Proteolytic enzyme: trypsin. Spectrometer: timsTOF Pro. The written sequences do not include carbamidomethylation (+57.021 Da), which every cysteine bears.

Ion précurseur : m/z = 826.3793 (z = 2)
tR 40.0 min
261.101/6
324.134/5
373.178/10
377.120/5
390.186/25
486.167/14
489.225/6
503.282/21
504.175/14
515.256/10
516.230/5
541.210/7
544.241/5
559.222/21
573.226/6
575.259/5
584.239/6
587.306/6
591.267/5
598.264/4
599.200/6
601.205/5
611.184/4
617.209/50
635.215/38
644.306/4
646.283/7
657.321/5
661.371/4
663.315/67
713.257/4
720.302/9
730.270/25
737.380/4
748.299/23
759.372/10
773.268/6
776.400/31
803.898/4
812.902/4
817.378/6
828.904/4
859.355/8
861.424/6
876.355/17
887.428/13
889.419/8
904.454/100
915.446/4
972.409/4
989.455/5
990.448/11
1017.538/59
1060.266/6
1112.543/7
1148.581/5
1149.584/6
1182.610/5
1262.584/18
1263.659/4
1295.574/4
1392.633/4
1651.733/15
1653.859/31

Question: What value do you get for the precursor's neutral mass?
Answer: It is 1650.744 Da, since (m/z − 1.00728) × 2 gives that value.

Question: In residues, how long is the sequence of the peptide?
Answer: 13 residues in total.

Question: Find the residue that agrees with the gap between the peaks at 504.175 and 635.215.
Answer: Between the peaks lies a gap of 131.040, matching methionine (M), for which the residue mass is 131.040.

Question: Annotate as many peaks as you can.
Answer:
503.282 y4
663.315 y5
776.400 y6
904.454 y7
1017.538 y8
1148.581 y9
504.175 b4
635.215 b5
748.299 b6
876.355 b7
646.283 y5-NH3
759.372 y6-NH3
887.428 y7-NH3
486.167 b4-H2O
617.209 b5-H2O
972.409 b8-NH3
720.302 a6
817.378 precursor-H2O^2
1149.584 y9 iso1

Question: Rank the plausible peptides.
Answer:
1) EMENMIQICIENK 99%

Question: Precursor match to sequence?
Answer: From the calculated m/z, 826.3781, an error of +1.5 ppm follows.

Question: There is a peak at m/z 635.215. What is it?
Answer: The identity of the m/z 635.215 peak is b5: the first 5 residues (EMENM), charge 1+.

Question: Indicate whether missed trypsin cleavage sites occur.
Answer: No.